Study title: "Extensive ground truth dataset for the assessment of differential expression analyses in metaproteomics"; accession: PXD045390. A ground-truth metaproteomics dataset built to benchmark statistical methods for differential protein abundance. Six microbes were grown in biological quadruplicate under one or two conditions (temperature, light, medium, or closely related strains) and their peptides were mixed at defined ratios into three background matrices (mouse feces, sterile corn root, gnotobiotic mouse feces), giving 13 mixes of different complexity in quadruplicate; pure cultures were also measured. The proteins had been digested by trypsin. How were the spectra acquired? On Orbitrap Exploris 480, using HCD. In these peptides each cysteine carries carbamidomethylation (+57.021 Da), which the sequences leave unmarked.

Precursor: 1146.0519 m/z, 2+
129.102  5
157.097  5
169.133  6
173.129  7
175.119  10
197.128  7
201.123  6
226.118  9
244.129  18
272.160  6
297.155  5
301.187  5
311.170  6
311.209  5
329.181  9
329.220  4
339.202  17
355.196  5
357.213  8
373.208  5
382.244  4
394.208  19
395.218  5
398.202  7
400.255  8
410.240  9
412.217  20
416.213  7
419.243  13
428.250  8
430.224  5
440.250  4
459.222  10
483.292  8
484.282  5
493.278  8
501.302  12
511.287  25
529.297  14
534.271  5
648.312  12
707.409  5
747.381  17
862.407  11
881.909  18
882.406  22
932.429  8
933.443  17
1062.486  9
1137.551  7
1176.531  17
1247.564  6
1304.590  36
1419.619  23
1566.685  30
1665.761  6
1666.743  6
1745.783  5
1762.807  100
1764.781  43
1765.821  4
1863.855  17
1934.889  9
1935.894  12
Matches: {"GVSIATPVFDGANEADVNDMLR": 0.99}
Precursor error: -0.3 ppm | Explained intensity: 76% | Measured neutral mass: 2290.089 Da
Fragment matches: 129.102: a2, 157.097: b2, 169.133: internal PV-CO, 173.129: internal SI-CO, 175.119: y1, 197.128: internal PV, 201.123: internal SI, 226.118: b3-H2O, 244.129: b3, 272.160: internal SIA, 329.220: a4, 339.202: b4-H2O, 357.213: b4, 373.208: internal SIAT, 400.255: a5, 410.240: b5-H2O, 419.243: y3, 428.250: b5, 459.222: internal PVFD, 501.302: a6, 511.287: b6-H2O, 529.297: b6, 534.271: y4, 648.312: y5, 707.409: b8-H2O, 747.381: y6, 862.407: y7, 881.909: y16²⁺, 882.406: y16²⁺+i, 932.429: y17²⁺, 933.443: y8, 1062.486: y9, 1176.531: y10, 1247.564: y11, 1304.590: y12, 1419.619: y13, 1566.685: y14, 1665.761: y15, 1745.783: y16-NH3, 1762.807: y16, 1863.855: y17, 1934.889: y18, 1935.894: y18+i